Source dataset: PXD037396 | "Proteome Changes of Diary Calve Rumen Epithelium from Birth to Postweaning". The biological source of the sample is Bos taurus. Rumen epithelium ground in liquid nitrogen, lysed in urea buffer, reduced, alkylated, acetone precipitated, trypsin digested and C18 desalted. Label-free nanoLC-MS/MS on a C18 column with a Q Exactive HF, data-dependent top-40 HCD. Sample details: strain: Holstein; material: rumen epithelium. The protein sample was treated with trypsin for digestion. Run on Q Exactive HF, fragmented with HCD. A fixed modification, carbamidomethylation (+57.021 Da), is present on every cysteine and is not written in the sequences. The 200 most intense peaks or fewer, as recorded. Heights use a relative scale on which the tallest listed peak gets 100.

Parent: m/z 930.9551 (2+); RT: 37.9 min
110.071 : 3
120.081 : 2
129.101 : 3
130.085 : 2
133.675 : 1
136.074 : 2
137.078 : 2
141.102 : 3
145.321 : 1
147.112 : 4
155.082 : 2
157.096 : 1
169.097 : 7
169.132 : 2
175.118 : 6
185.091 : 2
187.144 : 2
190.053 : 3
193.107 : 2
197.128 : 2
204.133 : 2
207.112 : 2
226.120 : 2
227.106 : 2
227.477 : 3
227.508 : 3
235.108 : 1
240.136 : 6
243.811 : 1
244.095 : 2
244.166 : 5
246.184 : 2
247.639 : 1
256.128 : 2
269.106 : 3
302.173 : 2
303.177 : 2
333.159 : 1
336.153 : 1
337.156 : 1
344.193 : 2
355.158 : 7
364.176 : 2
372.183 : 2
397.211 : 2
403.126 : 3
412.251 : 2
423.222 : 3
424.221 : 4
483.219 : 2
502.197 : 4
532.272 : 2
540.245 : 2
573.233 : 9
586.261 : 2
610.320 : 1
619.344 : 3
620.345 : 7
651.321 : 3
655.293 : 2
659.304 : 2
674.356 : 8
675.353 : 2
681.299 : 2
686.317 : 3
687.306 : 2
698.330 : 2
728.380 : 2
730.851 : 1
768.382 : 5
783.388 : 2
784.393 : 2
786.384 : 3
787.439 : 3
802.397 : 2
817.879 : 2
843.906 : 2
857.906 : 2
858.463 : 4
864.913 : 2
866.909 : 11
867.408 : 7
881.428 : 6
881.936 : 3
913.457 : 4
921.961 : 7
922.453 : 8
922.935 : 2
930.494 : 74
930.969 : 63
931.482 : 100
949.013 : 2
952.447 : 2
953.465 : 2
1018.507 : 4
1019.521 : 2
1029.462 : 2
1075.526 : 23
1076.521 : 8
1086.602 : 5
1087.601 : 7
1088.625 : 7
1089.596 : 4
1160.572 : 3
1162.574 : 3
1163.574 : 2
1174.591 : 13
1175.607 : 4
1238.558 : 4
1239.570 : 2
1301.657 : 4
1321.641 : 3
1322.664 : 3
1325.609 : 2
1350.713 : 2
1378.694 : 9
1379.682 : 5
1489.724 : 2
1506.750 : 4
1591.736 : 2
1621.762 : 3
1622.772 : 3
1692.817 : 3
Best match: PAADQGFVGCALGSNIQR
Confidence: 0.99
Lower-ranked matches: n/a
Mods: only the fixed ones; Elemental formula: C78H125N25O26S; Intensity explained: 23%; From protein: Methanethiol oxidase (SELENBP1, Q2KJ32); Residues: 259-276; Taxon: Bos taurus; Cleavage: one end was not made by the enzyme; Residues whose order the peaks leave open: P1-A2, G13-Q17
What each peak is:
175.118 → y1 +R
674.356 → y6
787.439 → y7 +L
858.463 → y8 +A
1018.507 → y9 +C
1075.526 → y10 +G
1174.591 → y11 +V
1321.641 → y12 +F
1378.694 → y13 +G
1506.750 → y14 +Q
1621.762 → y15 +D
1692.817 → y16 +A
169.097 → b2 +PA
240.136 → b3 +A
355.158 → b4 +D
483.219 → b5 +Q
540.245 → b6 +G
687.306 → b7 +F
786.384 → b8 +V
1489.724 → y14-NH3
802.397 → y15-H2O++
337.156 → b4-H2O
768.382 → b8-H2O
141.102 → a2
921.961 → precursor-H2O++
120.081 → imm(F)
1076.521 → y10 isotope
1622.772 → y15 isotope